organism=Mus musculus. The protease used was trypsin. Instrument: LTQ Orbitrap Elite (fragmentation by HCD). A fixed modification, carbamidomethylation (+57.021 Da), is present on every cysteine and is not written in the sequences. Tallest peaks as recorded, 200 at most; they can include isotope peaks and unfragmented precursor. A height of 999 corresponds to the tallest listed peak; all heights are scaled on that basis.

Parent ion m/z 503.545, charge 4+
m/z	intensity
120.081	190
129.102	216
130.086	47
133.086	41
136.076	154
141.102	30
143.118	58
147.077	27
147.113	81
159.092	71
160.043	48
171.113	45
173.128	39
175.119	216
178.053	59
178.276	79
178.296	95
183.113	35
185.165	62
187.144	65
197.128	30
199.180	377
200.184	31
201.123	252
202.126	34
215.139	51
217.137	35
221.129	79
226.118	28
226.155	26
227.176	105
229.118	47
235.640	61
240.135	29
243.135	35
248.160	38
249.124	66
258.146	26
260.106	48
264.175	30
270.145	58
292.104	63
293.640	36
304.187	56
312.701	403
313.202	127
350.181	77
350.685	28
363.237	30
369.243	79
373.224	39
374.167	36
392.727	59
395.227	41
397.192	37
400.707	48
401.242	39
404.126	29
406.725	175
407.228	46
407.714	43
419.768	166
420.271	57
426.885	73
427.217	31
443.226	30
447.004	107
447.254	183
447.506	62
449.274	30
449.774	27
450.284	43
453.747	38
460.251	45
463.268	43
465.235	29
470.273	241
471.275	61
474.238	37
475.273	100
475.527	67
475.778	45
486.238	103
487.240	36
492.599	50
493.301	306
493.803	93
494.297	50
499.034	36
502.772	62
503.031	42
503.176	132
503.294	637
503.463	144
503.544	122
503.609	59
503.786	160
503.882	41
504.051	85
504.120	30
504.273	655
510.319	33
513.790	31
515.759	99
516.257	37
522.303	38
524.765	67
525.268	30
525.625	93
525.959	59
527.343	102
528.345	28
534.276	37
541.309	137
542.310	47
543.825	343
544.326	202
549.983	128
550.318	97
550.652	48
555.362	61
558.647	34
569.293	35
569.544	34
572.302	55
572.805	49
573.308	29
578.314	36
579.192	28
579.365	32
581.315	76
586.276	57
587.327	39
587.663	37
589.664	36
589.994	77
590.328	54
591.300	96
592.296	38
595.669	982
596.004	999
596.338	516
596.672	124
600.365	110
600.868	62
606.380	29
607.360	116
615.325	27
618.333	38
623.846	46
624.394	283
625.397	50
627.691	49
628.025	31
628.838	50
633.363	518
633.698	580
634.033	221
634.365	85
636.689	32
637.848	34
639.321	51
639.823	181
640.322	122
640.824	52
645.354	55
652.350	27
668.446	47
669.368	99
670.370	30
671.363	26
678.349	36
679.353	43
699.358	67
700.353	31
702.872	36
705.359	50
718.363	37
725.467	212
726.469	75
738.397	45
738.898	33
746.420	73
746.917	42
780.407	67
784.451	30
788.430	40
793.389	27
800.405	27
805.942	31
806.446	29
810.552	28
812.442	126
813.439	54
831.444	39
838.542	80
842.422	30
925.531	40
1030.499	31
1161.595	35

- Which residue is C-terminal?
  Arginine, written R.

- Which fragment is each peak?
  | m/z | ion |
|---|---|
| 175.119 | y1+ +R |
| 527.343 | y4+ +PVR |
| 264.175 | y4++ |
| 624.394 | y5+ +P |
| 312.701 | y5++ |
| 369.243 | y6++ +L |
| 419.768 | y7++ +T |
| 493.301 | y8++ +F |
| 543.825 | y9++ +T |
| 600.365 | y10++ +I |
| 746.420 | y12++ +YE |
| 549.983 | y13+++ +R |
| 595.669 | y14+++ +H |
| 447.004 | y14++++ |
| 633.363 | y15+++ +L |
| 475.273 | y15++++ |
| 227.176 | b2+ +IL |
| 812.442 | b6+ |
| 406.725 | b6++ |
| 925.531 | b7+ +I |
| 463.268 | b7++ |
| 513.790 | b8++ +T |
| 587.327 | b9++ +F |
| 637.848 | b10++ +T |
| 510.319 | y4-NH3+ |
| 304.187 | y5-NH3++ |
| 578.314 | b9-H2O++ |
| 628.838 | b10-H2O++ |
| 199.180 | a2+ |
| 784.451 | a6+ |
| 503.544 | p++++ |
| 187.144 | int IT-CO |
| 197.128 | int PV |
| 215.139 | int IT |
| 221.129 | int TF-CO |
| 243.135 | int EI |
| 249.124 | int TF |
| 450.284 | int PPVR |
| 586.276 | int HRYE |
| 120.081 | F immonium |
| 136.076 | Y immonium |
| 200.184 | a2+ isotope |
| 313.202 | y5++ isotope |
| 407.228 | b6++ isotope |
| 420.271 | y7++ isotope |
| 447.254 | y14++++ isotope |
| 447.506 | y14++++ 2nd isotope |
| 475.527 | y15++++ isotope |
| 475.778 | y15++++ 2nd isotope |
| 493.803 | y8++ isotope |
| 528.345 | y4+ isotope |
| 544.326 | y9++ isotope |
| 550.318 | y13+++ isotope |
| 550.652 | y13+++ 2nd isotope |
| 596.004 | y14+++ isotope |
| 596.338 | y14+++ 2nd isotope |
| 596.672 | y14+++ 3rd isotope |
| 600.868 | y10++ isotope |
| 625.397 | y5+ isotope |
| 633.698 | y15+++ isotope |
| 634.033 | y15+++ 2nd isotope |
| 634.365 | y15+++ 3rd isotope |
| 746.917 | y12++ isotope |
| 813.439 | b6+ isotope |

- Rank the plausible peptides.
  * ILHRYEITFTLPPVRR - 0.99